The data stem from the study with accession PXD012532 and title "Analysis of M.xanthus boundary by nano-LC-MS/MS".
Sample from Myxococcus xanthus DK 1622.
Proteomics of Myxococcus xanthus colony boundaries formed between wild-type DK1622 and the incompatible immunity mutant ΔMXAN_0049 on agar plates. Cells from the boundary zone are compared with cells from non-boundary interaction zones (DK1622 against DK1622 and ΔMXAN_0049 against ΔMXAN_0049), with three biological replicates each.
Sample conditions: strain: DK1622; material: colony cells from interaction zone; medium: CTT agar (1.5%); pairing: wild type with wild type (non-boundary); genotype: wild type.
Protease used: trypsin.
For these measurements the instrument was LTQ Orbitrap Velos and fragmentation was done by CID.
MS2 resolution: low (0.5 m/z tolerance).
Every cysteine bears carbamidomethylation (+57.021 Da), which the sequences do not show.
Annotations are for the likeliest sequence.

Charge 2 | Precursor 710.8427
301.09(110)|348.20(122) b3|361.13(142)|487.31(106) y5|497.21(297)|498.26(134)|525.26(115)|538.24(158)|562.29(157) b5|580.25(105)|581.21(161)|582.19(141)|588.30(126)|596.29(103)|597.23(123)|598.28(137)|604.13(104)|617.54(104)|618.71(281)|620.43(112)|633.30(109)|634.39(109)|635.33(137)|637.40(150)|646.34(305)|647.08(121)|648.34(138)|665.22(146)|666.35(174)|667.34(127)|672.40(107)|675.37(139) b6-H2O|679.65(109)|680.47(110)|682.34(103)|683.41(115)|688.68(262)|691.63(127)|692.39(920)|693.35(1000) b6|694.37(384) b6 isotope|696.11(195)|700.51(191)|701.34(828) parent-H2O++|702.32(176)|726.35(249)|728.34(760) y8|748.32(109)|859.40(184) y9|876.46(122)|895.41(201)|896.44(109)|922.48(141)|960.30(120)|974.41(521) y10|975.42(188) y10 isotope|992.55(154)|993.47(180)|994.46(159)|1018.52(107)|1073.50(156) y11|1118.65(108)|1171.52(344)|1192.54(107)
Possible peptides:
* IAYVDMPGSGPDAK | fairly high, 90%
Theoretical neutral mass: 1419.6704 Da
Matched intensity: 35%
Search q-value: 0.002
Observed mass: 1419.671 Da